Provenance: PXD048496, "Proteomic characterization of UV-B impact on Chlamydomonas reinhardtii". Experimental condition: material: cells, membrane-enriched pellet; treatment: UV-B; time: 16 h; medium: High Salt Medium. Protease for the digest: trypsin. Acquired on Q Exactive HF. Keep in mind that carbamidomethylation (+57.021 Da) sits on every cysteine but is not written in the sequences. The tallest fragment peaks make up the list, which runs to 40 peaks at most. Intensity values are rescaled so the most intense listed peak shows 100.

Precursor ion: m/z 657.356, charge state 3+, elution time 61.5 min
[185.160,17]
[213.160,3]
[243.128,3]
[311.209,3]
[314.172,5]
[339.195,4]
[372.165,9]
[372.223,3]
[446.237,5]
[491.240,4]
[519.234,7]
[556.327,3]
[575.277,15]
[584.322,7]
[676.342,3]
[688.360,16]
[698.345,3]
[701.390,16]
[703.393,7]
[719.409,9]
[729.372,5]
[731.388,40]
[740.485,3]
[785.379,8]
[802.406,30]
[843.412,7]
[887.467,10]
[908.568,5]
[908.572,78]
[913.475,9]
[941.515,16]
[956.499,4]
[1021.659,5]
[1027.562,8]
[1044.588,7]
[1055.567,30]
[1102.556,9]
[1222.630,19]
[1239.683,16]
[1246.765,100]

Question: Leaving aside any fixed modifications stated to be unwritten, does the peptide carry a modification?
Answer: Nope.

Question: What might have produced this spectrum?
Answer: {"LVYAHFPININIENQGK": "near certain, 99%"}

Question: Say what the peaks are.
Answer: {"213.16": "b2", "372.17": "internal-YAH", "446.24": "y4", "519.23": "internal-YAHF", "556.33": "a5", "575.28": "y5", "584.32": "b5", "688.36": "y6", "703.39": "a6", "731.39": "b6", "785.38": "y7-NH3", "802.41": "y7", "941.52": "b8", "1055.57": "b9", "1222.63": "y11-NH3", "1239.68": "y11"}
Looks chimeric with: ALEVQALPGALPAQLVRPK [z=3] - b3 314.17, y8 908.57, y9 1021.66, y12 1246.77